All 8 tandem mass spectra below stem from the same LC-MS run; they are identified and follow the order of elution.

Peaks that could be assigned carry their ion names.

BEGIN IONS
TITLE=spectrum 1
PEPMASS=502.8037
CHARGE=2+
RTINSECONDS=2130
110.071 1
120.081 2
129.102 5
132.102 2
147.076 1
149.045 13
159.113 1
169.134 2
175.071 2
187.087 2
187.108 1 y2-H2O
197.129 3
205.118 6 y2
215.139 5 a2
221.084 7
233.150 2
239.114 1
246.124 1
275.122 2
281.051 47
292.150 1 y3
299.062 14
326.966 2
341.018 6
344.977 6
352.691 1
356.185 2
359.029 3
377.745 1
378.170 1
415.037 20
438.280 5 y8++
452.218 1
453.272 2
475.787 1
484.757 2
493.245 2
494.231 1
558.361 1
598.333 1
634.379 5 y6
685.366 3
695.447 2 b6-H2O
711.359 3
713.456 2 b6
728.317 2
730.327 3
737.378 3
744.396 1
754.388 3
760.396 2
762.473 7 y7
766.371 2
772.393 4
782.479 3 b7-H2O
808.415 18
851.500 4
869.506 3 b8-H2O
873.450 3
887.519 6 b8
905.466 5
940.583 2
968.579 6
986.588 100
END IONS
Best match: ELKKTLSSV [probable]
Chemical formula: C44H81N11O15 | Monoisotopic mass: 1003.5914 Da | Intensity explained: 12% | Source protein: Nucleoprotein TPR (TPR, P12270) | Precursor neutral mass: 1003.593 Da

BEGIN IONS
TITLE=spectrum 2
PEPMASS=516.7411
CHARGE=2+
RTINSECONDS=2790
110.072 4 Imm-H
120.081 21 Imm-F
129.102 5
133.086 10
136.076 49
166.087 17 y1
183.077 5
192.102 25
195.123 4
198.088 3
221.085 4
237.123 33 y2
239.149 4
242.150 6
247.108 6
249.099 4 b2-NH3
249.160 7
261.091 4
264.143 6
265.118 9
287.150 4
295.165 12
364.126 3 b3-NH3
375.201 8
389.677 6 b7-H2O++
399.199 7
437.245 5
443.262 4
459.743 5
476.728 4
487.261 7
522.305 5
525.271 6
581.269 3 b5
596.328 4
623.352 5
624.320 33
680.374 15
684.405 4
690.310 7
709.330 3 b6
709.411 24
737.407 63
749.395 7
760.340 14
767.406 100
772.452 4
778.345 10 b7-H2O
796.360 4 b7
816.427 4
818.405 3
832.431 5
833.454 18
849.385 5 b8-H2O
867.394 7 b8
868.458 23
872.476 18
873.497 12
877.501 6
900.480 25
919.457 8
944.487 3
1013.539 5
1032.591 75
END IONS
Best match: QHDLSQSAF [probable]
Chemical formula: C44H65N13O16 | Monoisotopic mass: 1031.4672 Da | Intensity explained: 15% | Source protein: Bromodomain adjacent to zinc finger domain protein 2A (BAZ2A, Q9UIF9) | Precursor neutral mass: 1031.468 Da
Likely interfering peptide: ASTARHLYL/2 at m/z 516.29, with 295.17 is y2, 487.26 is b5, 624.32 is b6, 737.41 is b7, 772.45 is y6, 873.50 is y7

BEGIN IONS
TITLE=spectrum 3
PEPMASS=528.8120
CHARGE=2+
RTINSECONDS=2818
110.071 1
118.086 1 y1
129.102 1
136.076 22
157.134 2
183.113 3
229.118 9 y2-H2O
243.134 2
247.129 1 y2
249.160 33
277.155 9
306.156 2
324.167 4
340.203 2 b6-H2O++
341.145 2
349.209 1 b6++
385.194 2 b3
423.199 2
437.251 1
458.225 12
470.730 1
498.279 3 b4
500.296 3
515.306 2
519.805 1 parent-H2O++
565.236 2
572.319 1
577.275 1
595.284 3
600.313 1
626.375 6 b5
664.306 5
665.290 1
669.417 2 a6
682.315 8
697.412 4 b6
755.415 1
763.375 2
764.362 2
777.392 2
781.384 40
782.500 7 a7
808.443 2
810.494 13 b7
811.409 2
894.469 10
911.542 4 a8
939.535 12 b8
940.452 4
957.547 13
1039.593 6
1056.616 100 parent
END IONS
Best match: NNRIKALEV [probable]
Chemical formula: C45H81N15O14 | Monoisotopic mass: 1055.6087 Da | Intensity explained: 45% | Source protein: SUN domain-containing ossification factor (SUCO, Q9UBS9) | Precursor neutral mass: 1055.609 Da
Likely interfering peptide: YLVSHPNEV/2 at m/z 529.27, with 277.16 is b2, 458.23 is y4, 595.28 is y5, 600.31 is b5, 682.32 is y6, 781.38 is y7, 811.41 is b7, 894.47 is y8, 940.45 is b8

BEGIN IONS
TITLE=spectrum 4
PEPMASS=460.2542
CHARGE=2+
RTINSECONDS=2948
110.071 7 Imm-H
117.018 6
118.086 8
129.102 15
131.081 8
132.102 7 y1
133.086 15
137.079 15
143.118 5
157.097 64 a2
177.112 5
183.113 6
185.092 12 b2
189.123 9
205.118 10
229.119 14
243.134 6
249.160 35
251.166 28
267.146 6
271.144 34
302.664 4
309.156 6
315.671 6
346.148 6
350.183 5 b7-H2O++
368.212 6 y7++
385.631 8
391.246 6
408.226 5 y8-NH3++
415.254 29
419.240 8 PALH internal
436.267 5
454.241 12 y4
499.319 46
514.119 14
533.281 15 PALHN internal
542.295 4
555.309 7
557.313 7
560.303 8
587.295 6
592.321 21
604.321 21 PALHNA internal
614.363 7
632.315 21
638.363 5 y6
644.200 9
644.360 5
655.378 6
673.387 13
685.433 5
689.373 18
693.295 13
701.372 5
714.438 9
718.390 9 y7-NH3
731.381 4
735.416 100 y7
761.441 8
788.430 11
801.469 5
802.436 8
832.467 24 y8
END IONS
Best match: SPPALHNAL [secure]
Chemical formula: C41H66N12O12 | Monoisotopic mass: 918.4923 Da | Intensity explained: 35% | Source protein: Bromodomain-containing protein 4 (BRD4, O60885) | Precursor neutral mass: 918.494 Da

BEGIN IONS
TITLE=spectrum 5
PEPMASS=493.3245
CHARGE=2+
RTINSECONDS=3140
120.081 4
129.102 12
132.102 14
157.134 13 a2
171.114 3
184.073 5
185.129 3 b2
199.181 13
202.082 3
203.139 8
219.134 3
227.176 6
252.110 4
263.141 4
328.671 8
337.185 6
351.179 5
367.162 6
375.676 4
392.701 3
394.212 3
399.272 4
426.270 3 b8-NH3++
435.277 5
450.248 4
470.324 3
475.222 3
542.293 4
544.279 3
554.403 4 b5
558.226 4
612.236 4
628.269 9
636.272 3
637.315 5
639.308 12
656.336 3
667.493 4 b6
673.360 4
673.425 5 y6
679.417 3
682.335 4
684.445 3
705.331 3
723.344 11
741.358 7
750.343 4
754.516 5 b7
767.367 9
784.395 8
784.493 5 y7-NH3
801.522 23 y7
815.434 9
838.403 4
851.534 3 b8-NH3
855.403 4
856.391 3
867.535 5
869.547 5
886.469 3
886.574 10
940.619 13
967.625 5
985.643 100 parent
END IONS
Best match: ALKKILSNV [probable]
Chemical formula: C45H84N12O12 | Monoisotopic mass: 984.6332 Da | Intensity explained: 37% | Source protein: BRCA1-A complex subunit Abraxas 1 (ABRAXAS1, Q6UWZ7) | Precursor neutral mass: 984.634 Da

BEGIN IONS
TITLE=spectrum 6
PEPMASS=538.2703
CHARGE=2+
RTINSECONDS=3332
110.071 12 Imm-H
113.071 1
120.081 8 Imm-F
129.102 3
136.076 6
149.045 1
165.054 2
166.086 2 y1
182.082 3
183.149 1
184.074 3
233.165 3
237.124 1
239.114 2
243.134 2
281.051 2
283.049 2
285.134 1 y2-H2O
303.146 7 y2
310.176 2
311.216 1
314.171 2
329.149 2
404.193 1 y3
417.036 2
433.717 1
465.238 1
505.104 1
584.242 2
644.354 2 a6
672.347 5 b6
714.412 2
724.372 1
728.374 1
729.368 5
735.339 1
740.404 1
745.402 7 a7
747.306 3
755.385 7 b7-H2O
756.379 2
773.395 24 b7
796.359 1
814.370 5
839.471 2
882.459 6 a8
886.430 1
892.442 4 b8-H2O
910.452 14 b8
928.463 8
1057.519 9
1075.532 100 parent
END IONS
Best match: RPSPSFTHF [secure]
Chemical formula: C50H70N14O13 | Monoisotopic mass: 1074.5247 Da | Intensity explained: 70% | Source protein: Prostaglandin G/H synthase 1 (PTGS1, P23219) | Precursor neutral mass: 1074.526 Da

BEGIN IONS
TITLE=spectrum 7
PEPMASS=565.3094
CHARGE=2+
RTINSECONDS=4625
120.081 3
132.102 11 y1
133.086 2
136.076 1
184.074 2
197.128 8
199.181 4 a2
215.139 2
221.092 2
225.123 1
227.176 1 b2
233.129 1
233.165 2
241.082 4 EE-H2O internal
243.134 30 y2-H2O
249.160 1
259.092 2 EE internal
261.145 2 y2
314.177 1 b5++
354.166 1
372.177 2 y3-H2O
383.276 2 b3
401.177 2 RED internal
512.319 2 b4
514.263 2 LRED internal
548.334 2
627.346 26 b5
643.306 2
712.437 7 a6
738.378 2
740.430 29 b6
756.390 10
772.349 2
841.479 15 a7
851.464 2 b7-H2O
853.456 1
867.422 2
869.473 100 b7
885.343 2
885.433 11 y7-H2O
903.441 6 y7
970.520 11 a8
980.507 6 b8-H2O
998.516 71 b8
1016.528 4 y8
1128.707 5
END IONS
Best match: ILREDLEEL [secure]
Chemical formula: C49H84N12O18 | Monoisotopic mass: 1128.6027 Da | Intensity explained: 87% | Source protein: NADH-cytochrome b5 reductase 1 (CYB5R1, Q9UHQ9) | Precursor neutral mass: 1128.604 Da

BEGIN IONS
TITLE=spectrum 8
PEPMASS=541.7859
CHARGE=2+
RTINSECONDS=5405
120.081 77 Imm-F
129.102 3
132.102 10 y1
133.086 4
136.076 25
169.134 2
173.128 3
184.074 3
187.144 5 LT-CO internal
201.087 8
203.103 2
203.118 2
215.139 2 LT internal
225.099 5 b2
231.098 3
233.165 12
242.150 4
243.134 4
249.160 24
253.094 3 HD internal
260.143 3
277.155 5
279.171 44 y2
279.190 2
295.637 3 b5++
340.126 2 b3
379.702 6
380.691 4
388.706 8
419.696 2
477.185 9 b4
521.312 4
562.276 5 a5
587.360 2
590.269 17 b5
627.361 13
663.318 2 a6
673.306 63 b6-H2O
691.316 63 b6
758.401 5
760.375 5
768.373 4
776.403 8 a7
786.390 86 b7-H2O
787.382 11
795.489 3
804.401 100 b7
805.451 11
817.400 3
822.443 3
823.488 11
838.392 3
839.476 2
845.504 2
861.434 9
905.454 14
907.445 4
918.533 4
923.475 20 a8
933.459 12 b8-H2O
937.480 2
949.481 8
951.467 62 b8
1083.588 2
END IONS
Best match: SHDHLTLFL [secure]
Chemical formula: C50H75N13O14 | Monoisotopic mass: 1081.5556 Da | Intensity explained: 70% | Source protein: Pleckstrin homology domain-containing family M member 2 (PLEKHM2, Q8IWE5) | Precursor neutral mass: 1081.557 Da

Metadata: This one is from Homo sapiens. HLA class I immunopeptidomics of primary colorectal tumours was combined with matched RNA-seq. The aim was to find tumour-associated and aberrantly expressed tumour-specific antigens, and to test whether microsatellite-stable tumours are antigen poor compared with microsatellite-unstable ones. Each tumour gave one immunoprecipitation, injected twice. The sample: material: primary tumor tissue (colon); clinical group: colorectal adenocarcinoma; extract: HLA class I peptides (W6/32 immunoprecipitation). No protease was used to prepare these peptides. Source instrument: Orbitrap Ascend.